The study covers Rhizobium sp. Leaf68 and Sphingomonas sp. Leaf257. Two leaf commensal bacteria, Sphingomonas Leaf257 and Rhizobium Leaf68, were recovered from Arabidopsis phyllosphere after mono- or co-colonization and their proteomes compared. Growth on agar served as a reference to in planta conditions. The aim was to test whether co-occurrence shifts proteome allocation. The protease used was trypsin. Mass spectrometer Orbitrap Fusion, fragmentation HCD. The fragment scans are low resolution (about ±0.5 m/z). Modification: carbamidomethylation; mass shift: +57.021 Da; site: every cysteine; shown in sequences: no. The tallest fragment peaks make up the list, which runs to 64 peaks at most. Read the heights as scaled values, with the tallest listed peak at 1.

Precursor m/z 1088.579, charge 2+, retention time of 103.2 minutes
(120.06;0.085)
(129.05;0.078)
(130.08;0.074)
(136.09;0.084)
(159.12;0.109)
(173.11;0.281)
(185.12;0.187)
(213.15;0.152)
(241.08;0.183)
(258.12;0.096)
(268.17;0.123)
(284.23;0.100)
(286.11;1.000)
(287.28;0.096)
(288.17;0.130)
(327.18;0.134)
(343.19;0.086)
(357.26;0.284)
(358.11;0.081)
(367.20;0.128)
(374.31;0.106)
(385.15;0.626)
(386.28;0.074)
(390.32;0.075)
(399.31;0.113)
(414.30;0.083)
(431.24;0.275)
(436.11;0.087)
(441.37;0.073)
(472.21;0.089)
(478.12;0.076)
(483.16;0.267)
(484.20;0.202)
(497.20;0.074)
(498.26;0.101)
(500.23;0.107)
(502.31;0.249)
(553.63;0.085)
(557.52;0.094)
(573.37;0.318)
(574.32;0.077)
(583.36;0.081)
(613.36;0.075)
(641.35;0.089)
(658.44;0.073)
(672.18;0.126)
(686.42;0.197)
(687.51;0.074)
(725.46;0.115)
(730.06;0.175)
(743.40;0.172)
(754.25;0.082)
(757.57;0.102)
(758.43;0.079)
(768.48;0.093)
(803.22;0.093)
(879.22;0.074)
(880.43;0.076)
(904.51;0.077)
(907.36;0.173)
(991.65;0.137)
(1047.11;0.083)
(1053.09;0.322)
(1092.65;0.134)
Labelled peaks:
374.31  y3
431.24  y4
502.31  y5
573.37  y6
686.42  y7
757.57  y8
904.51  y9
991.65  y10
1092.65  y11
173.11  b2
286.11  b3
385.15  b4
498.26  b5
613.36  b6
129.05  y1-H2O
268.17  b3-H2O
367.20  b4-H2O
258.12  a3
357.26  a4 or y3-NH3
120.06  imm(F)
386.28  b4 M+1
574.32  y6 M+1
687.51  y7 M+1
Suggested sequence: TALVIDGDAVETSFALAAGNLK
Estimated confidence: firm, 99%
Share of listed intensity explained: 50%; Backbone bonds with an ion: 14 of 21; Precursor neutral mass: 2175.143 Da; Order not shown by the fragments: T1-A2, G7-E11, N20-K22